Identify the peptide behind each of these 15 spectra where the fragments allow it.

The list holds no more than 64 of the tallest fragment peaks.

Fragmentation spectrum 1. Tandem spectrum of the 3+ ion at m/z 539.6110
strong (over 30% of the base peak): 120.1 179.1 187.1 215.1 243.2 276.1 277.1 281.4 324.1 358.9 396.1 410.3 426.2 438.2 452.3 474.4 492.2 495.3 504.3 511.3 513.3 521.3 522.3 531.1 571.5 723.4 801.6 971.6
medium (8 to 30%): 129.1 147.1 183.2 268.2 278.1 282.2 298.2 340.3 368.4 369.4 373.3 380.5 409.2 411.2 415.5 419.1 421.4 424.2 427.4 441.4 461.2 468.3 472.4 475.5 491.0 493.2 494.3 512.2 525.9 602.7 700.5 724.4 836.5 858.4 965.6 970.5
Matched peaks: 129.1 (y1-H2O+), 147.1 (y1+), 187.1 (a2+), 215.1 (b2+), 298.2 (b3-H3PO4+), 373.3 (y3+), 396.1 (b3+), 410.3 (b8-H3PO4++), 472.4 (y4+), 492.2 (b5-H3PO4+), 571.5 (y5+), 700.5 (y6+), 801.6 (y7+)
Possible sequences:
- DVT[+79.9663]PPPETEVVLIK	90%
- DVTPPPET[+79.9663]EVVLIK	10%
The peaks do not settle the modification site.

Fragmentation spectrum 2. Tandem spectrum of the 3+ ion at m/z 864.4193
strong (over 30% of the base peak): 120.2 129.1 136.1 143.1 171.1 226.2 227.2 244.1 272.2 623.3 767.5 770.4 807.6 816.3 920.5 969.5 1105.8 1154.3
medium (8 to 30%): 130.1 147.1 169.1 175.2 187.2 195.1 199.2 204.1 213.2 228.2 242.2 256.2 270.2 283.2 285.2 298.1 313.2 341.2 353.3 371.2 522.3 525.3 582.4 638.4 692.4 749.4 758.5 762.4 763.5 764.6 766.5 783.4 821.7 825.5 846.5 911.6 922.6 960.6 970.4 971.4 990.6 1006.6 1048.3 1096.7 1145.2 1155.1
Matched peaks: 120.2 (immonium F), 143.1 (a2+), 171.1 (b2+), 175.2 (y1+), 272.2 (y2+), 285.2 (b3+), 341.2 (y3-H3PO4+), 525.3 (y5-H3PO4+), 623.3 (y5+), 638.4 (b7-NH3+), 920.5 (y18++), 969.5 (y19++), 1006.6 (y9+), 1048.3 (y21++), 1096.7 (y22-H2O++ or a12+), 1105.8 (y22++), 1154.3 (y23++)
Possible sequences:
- GLNPDGTPALSTLGGFSPASKPSS[+79.9663]PR	90%

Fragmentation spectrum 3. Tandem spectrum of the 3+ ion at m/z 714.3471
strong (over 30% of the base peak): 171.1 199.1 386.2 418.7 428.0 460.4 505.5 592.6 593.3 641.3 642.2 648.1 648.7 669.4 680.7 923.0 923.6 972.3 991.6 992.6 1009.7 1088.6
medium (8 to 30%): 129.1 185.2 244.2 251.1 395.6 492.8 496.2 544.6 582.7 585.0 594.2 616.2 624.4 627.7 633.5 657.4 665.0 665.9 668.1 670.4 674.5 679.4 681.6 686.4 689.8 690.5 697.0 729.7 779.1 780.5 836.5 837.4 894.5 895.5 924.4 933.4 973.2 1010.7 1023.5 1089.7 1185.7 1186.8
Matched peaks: 171.1 (a2+), 199.1 (b2+), 505.5 (y9++), 585.0 (b6+ or y5+), 616.2 (y17+++), 657.4 (y11++), 679.4 (b14-H3PO4++), 680.7 (y19+++ or y13-H3PO4++), 686.4 (y6+), 779.1 (y14++ or b15++), 780.5 (y15-H3PO4++), 894.5 (y8-H2O+), 895.5 (y8-H2O+ isotope), 923.6 (y17++), 933.4 (b18++), 972.3 (y18++), 1009.7 (y9+), 1010.7 (y9+ isotope)
Possible sequences:
- TPPSTTVGSHS[+79.9663]PPETPVLTR	85%
- TPPSTTVGS[+79.9663]HSPPETPVLTR	5%
The peaks do not settle the modification site.

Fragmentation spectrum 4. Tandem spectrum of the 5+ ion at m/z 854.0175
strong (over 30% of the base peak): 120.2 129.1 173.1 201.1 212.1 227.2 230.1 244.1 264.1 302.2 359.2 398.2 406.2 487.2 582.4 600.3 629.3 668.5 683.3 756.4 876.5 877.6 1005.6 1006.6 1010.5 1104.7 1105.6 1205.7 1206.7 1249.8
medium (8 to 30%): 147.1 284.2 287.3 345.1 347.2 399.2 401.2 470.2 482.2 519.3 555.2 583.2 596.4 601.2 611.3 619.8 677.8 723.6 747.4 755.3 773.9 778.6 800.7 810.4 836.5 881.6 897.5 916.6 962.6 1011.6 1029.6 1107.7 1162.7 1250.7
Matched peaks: -
Possible sequences: not identified

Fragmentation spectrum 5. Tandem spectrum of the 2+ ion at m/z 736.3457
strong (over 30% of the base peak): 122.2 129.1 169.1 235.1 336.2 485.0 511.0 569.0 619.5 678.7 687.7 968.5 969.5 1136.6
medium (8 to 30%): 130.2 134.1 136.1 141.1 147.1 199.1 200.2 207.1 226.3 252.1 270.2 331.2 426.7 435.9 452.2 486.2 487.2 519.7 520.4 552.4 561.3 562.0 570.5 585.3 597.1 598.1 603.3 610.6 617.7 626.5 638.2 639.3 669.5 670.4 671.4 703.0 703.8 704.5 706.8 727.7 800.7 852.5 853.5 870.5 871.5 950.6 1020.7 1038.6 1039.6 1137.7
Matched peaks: 129.1 (y1-H2O+), 147.1 (y1+), 207.1 (a2+), 235.1 (b2+), 331.2 (y3+), 336.2 (b3+), 485.0 (y9++), 569.0 (y11++), 585.3 (y5+), 619.5 (y12++), 687.7 (precursor-H3PO4++), 727.7 (precursor-H2O++), 870.5 (y9-H3PO4+ or b9-NH3+), 968.5 (y9+), 969.5 (y9+ isotope), 1038.6 (y11-H3PO4+), 1039.6 (y10+), 1136.6 (y11+), 1137.7 (y11+ isotope)
Possible sequences:
- YATPAPSAKSS[+79.9663]PSK	65%
- YATPAPSAKS[+79.9663]SPSK	30%
- YATPAPSAKSSPS[+79.9663]K	5%
The peaks do not settle the modification site.

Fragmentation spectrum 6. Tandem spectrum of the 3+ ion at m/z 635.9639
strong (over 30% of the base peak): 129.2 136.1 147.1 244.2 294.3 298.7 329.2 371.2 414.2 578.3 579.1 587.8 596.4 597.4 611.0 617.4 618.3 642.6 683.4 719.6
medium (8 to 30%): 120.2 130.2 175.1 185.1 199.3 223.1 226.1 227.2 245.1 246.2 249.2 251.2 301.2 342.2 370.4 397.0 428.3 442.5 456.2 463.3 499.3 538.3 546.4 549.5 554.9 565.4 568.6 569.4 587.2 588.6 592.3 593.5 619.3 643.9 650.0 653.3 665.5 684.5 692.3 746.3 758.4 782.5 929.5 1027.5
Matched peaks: 136.1 (immonium Y), 175.1 (y1+), 298.7 (y6++), 329.2 (y3+), 342.2 (y7++), 371.2 (b4-H3PO4+), 428.3 (y4+), 499.3 (y5+), 578.3 (y6-H2O+), 596.4 (y6+), 597.4 (y6+ isotope), 642.6 (y13++), 683.4 (y7+), 684.5 (y7+ isotope), 692.3 (a7+), 719.6 (y15++), 782.5 (y8+)
Possible sequences:
- S[+79.9663]ATEPGPPGYSVSPAVPGR	70%
- SAT[+79.9663]EPGPPGYSVSPAVPGR	25%
The peaks do not settle the modification site.

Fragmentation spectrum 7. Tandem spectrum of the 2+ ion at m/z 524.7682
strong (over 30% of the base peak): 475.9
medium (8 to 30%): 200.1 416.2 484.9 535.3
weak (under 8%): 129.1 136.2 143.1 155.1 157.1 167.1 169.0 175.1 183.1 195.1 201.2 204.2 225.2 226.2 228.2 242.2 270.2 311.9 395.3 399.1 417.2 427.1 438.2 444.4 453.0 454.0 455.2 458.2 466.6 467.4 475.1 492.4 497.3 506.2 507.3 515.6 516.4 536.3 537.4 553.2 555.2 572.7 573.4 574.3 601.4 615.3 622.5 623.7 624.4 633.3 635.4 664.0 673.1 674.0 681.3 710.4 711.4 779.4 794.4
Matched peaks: 129.1 (a1+), 175.1 (y1+), 270.2 (b2+), 416.2 (y4+), 417.2 (y4+ isotope), 475.9 (precursor-H3PO4++), 535.3 (b5-H3PO4+), 536.3 (b5-H3PO4+ isotope), 681.3 (y7-H3PO4+)
Possible sequences:
- RLPVS[+79.9663]PSGR	95%

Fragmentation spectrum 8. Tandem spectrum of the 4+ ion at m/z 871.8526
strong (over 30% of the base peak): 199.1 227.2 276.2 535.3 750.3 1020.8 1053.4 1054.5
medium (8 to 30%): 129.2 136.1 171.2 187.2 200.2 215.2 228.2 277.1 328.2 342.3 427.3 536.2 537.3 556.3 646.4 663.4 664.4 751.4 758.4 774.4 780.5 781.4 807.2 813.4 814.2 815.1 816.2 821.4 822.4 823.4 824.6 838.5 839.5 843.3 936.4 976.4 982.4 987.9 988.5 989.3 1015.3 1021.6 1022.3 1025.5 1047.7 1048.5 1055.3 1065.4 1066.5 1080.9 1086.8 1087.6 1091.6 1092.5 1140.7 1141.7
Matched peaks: 199.1 (a2+), 227.2 (b2+), 276.2 (y2+), 328.2 (b3+), 535.3 (y5+), 536.2 (y5+ isotope), 663.4 (y6+), 664.4 (y6+ isotope), 750.3 (y7+), 751.4 (y7+ isotope), 821.4 (y8+), 822.4 (y8+ isotope), 838.5 (b14-H2O++), 936.4 (y9+), 1053.4 (y26+++), 1054.5 (y27-H3PO4+++), 1065.4 (y10+), 1066.5 (y10+ isotope), 1140.7 (y19++)
Possible sequences:
- LLTPDEIKQS[+79.9663]PDEFC[+57.0215]HS[+79.9663]DFEDASQGSDTR	85%
- LLT[+79.9663]PDEIKQS[+79.9663]PDEFC[+57.0215]HSDFEDASQGSDTR	5%
- LLT[+79.9663]PDEIKQSPDEFC[+57.0215]HS[+79.9663]DFEDASQGSDTR	5%
The peaks do not settle the modification site.

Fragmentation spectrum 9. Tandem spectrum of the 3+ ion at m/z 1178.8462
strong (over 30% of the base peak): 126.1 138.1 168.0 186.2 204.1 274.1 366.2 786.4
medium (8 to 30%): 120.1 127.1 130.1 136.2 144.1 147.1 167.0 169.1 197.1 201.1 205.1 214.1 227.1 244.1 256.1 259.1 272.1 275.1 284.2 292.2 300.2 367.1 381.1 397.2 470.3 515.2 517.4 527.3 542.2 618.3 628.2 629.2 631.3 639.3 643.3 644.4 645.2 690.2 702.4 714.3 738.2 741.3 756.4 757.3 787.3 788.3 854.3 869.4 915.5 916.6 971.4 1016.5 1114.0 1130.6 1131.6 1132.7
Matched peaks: -
Possible sequences: not identified

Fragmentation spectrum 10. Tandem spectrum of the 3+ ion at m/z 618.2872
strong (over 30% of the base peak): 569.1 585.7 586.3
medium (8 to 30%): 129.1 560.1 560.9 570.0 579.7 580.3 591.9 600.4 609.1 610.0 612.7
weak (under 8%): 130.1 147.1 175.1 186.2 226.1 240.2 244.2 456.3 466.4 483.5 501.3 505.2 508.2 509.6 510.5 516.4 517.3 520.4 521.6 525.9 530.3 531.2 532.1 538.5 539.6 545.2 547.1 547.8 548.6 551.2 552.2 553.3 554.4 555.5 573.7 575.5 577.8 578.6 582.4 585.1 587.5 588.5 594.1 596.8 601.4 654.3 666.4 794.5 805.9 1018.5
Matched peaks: 129.1 (a1+), 175.1 (y1+), 244.2 (b2+), 466.4 (y7++), 530.3 (b9++), 545.2 (b10-H3PO4++), 585.7 (precursor-H3PO4+++), 600.4 (b6-H3PO4+), 601.4 (b6-H3PO4+ isotope), 666.4 (y5+), 794.5 (y6+), 1018.5 (y8+)
Possible sequences:
- RSSLSS[+79.9663]HSHQSQIYR	75%
- RSSLSSHS[+79.9663]HQSQIYR	10%
- RSSLS[+79.9663]SHSHQSQIYR	5%
The peaks do not settle the modification site.

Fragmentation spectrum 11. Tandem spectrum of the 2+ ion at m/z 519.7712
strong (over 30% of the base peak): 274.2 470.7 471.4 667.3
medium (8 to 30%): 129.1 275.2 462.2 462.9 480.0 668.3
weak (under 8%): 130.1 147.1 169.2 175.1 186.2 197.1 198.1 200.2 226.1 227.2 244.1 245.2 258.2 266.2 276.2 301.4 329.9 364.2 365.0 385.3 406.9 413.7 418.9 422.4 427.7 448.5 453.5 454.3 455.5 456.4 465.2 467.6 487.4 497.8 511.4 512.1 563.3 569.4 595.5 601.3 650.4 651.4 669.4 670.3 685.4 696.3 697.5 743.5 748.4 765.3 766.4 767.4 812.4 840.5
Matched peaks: 175.1 (y1+), 274.2 (y2+), 406.9 (y7-H3PO4++), 470.7 (precursor-H3PO4++), 667.3 (b6-H3PO4+), 668.3 (b6-H3PO4+ isotope), 765.3 (b6+), 812.4 (y7-H3PO4+)
Possible sequences:
- QLQLTT[+79.9663]VR	35%
- QLQLT[+79.9663]TVR	20%
- anything else	45%
The peaks do not settle the modification site.

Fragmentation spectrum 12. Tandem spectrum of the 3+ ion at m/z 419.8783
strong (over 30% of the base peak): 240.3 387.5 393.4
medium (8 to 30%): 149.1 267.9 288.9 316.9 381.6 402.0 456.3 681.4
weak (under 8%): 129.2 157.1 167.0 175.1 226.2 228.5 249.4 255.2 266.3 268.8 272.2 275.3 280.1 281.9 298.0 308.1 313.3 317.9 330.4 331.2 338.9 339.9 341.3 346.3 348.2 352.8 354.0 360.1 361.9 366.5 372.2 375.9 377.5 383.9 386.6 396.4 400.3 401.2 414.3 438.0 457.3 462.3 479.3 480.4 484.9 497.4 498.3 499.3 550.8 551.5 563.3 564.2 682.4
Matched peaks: 175.1 (y1+), 240.3 (b4-H3PO4++), 272.2 (y2+), 288.9 (b5-H3PO4++), 313.3 (b2+), 352.8 (b6-H3PO4++), 387.5 (precursor-H3PO4+++), 402.0 (b6++), 456.3 (y4+), 457.3 (y4+ isotope), 479.3 (b4-H3PO4+), 681.4 (y6+), 682.4 (y6+ isotope)
Possible sequences:
- RRPS[+79.9663]PQPSPR	99%

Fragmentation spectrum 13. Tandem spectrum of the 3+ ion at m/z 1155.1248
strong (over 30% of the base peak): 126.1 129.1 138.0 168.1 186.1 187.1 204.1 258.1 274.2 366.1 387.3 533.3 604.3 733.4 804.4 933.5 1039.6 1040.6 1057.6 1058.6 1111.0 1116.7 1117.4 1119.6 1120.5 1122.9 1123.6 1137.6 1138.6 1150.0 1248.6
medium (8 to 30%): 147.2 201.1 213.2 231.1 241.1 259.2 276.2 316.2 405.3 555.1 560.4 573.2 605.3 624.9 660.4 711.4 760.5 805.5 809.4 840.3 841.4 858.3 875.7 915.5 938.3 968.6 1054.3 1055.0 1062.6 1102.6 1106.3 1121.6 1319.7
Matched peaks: 129.1 (y1-H2O+), 147.2 (y1+), 274.2 (b3+), 276.2 (y2+), 405.3 (y3+), 533.3 (y4+), 560.4 (y10++), 604.3 (y5+), 605.3 (y5+ isotope), 624.9 (y11++), 660.4 (y12++), 733.4 (y6+), 760.5 (y14++), 804.4 (y7+), 805.5 (y7+ isotope), 875.7 (y16++), 915.5 (y8-H2O+ or b9-H3PO4+), 933.5 (y8+), 938.3 (b8-H2O+), 968.6 (y18++), 1062.6 (y9+), 1102.6 (y10-NH3+), 1119.6 (y10+), 1120.5 (y10+ isotope), 1122.9 (precursor-H3PO4+++), 1248.6 (y11+), 1319.7 (y12+)
Possible sequences:
- EGSS[+79.9663]EKEEGEQEEGETEAEAEGEEAEAKEEK	70%
- EGS[+79.9663]SEKEEGEQEEGETEAEAEGEEAEAKEEK	25%
The peaks do not settle the modification site.

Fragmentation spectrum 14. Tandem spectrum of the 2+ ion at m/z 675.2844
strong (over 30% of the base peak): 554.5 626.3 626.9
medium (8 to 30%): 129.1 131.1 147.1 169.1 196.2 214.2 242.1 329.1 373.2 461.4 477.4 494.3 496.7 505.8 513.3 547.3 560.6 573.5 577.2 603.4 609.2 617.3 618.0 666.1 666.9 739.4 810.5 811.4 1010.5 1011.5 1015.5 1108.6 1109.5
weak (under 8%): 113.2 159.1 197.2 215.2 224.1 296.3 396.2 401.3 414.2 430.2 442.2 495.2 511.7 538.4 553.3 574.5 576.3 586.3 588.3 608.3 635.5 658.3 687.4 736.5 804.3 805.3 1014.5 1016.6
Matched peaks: 129.1 (y1-H2O+), 147.1 (y1+), 242.1 (b3-H3PO4+), 329.1 (b4-H3PO4+), 442.2 (b5-H3PO4+), 461.4 (y4+), 505.8 (y9++), 513.3 (b6-H3PO4+), 553.3 (b11-H3PO4++), 554.5 (y10-H2O++), 576.3 (y5+), 626.3 (precursor-H3PO4++), 666.1 (precursor-H2O++), 739.4 (y6+), 810.5 (y7+), 811.4 (y7+ isotope), 1010.5 (y9+), 1011.5 (y9+ isotope), 1108.6 (y10-NH3+), 1109.5 (y10-NH3+ isotope)
Possible sequences:
- GS[+79.9663]DSIAYDKGEK	60%
- GSDS[+79.9663]IAYDKGEK	40%
The peaks do not settle the modification site.

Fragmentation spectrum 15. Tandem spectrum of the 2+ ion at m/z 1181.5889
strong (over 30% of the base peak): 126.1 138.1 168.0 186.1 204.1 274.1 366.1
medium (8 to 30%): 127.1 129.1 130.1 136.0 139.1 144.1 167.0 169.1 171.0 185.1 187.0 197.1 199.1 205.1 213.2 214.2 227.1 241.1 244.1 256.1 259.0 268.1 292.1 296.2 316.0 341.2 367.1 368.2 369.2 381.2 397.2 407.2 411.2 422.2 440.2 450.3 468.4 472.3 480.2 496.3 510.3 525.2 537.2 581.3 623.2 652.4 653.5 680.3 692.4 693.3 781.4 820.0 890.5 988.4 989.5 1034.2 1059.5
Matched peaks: -
Possible sequences: not identified

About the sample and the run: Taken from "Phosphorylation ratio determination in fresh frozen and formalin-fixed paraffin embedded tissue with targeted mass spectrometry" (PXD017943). The sample comes from Homo sapiens. Mass spectrometer used: Orbitrap Fusion Lumos. Fragment masses are of low resolution, good to about 0.5 m/z.